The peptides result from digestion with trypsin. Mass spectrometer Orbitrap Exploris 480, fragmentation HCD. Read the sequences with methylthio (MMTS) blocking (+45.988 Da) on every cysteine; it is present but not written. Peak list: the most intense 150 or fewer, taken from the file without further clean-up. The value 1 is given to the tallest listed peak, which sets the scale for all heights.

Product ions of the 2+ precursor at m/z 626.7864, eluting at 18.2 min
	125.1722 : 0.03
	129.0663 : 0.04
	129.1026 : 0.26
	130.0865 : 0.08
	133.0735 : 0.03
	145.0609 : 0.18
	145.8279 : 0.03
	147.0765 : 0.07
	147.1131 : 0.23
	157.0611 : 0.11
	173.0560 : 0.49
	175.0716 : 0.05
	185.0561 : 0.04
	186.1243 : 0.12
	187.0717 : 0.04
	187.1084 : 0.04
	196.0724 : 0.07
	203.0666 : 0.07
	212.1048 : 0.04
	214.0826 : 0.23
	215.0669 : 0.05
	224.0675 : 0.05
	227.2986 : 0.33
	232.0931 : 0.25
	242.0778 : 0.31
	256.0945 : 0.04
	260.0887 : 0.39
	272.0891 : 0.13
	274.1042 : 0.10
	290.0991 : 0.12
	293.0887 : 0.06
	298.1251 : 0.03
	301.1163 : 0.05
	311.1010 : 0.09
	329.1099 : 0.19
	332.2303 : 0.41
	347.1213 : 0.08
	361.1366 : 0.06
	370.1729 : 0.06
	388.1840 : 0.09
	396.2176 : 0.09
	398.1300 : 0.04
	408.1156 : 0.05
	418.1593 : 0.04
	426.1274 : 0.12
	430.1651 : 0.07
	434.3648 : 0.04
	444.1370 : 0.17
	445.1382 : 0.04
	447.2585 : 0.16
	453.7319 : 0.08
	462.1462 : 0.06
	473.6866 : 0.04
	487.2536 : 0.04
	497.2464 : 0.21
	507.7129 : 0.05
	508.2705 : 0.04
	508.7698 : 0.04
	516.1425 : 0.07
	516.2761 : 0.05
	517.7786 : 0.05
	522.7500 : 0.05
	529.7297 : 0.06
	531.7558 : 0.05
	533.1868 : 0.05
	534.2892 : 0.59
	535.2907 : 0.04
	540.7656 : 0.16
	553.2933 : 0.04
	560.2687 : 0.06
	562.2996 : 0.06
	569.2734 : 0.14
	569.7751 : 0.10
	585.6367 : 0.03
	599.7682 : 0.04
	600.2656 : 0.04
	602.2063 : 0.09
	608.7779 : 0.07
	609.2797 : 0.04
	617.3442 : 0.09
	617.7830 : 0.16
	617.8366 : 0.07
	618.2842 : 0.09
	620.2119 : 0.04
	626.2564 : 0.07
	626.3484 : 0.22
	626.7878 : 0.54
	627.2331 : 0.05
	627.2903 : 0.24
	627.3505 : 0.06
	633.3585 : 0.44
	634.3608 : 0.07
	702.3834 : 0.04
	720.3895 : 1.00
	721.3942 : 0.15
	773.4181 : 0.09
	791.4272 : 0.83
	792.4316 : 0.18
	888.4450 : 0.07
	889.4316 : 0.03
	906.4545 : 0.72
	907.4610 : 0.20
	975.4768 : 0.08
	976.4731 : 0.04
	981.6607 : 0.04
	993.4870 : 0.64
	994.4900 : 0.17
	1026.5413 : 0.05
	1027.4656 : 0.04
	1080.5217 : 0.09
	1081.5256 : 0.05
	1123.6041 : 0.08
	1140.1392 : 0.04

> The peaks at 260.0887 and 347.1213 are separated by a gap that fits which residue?
The residue mass of serine (S) is 87.0320, which matches the gap of 87.0326.

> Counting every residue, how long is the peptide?
13 residues long.

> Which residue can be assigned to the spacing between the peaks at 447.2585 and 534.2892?
The gap comes to 87.0307. The residue that fits is serine (S), residue mass 87.0320.

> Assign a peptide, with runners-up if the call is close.
DGSSDASVSDGKK
P(correct): 99%

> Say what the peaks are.
129.1026 y1-H2O, 130.0865 y1-NH3, 145.0609 a2, 147.0765 int SS-CO, 147.1131 y1, 157.0611 int SS-H2O, 173.0560 b2, 175.0716 int SS, 185.0561 int SD-H2O, 186.1243 int GK, 187.0717 int DA, 187.1084 int SV, 203.0666 int SD, 232.0931 a3, 242.0778 b3-H2O, 256.0945 int SDA-H2O, 260.0887 b3, 272.0891 int SSD-H2O, 274.1042 int SDA, 290.0991 int SSD, 329.1099 b4-H2O, 332.2303 y3, 347.1213 b4, 361.1366 int SSDA, 388.1840 int SDGK, 396.2176 y8²⁺, 444.1370 b5-H2O, 445.1382 b5-H2O iso1, 447.2585 y4, 453.7319 y9²⁺, 462.1462 b5, 497.2464 y10²⁺, 516.2761 y5-H2O, 531.7558 y11-H2O²⁺, 533.1868 b6, 534.2892 y5, 535.2907 y5 iso1, 540.7656 y11²⁺, 560.2687 y12-H2O²⁺, 569.2734 y12²⁺, 569.7751 y12²⁺ iso1, 602.2063 b7-H2O, 617.7830 precursor-H2O²⁺, 618.2842 precursor-H2O²⁺ iso1, 620.2119 b7, 626.7878 precursor²⁺, 627.2903 precursor²⁺ iso1, 633.3585 y6, 634.3608 y6 iso1, 702.3834 y7-H2O, 720.3895 y7, 721.3942 y7 iso1, 773.4181 y8-H2O, 791.4272 y8, 792.4316 y8 iso1, 888.4450 y9-H2O, 889.4316 y9-NH3, 906.4545 y9, 907.4610 y9 iso1, 975.4768 y10-H2O, 976.4731 y10-H2O iso1, 993.4870 y10, 994.4900 y10 iso1, 1080.5217 y11, 1081.5256 y11 iso1

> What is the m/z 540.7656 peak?
The ion y11²⁺ accounts for m/z 540.7656: the last 11 residues (SSDASVSDGKK), charge 2+.

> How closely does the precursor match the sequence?
The m/z should be 626.7862 in theory, so the error is +0.3 ppm.

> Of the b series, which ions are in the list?
b2, b3, b4, b5, b6 and b7.